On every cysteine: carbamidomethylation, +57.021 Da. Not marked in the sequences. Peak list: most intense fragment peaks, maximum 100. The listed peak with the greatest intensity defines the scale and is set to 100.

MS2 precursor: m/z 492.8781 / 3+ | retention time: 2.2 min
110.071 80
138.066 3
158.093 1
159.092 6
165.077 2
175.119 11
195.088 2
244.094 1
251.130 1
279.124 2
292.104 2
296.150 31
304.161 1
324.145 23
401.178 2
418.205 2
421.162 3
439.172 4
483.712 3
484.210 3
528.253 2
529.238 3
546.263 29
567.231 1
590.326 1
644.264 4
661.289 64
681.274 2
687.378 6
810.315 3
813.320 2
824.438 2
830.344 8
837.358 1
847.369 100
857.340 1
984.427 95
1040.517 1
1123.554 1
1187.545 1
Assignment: CEM[Oxidation]SEHPSQTVR (prob. 0.99)
Mods: oxidation on M3
Calculated monoisotopic mass: 1475.6133 Da
Mass error: -0.6 ppm
Intensity explained: 20%
Bond coverage: 6 of 11
Measured neutral mass: 1475.612 Da
Stretches of unproven order: C1-E2, S4-E5, S8-V11
Explained peaks:
175.119 y1
590.326 y5
687.378 y6
824.438 y7
1040.517 y9
1187.545 y10
158.093 y1-NH3
1123.554 y10-CH4SO
110.071 immonium H

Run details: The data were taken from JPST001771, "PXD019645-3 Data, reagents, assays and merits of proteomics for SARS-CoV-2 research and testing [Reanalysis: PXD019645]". Conditions of this sample: material: cells. The peptides result from digestion with trypsin. The mass spectrometer was Orbitrap Fusion Lumos.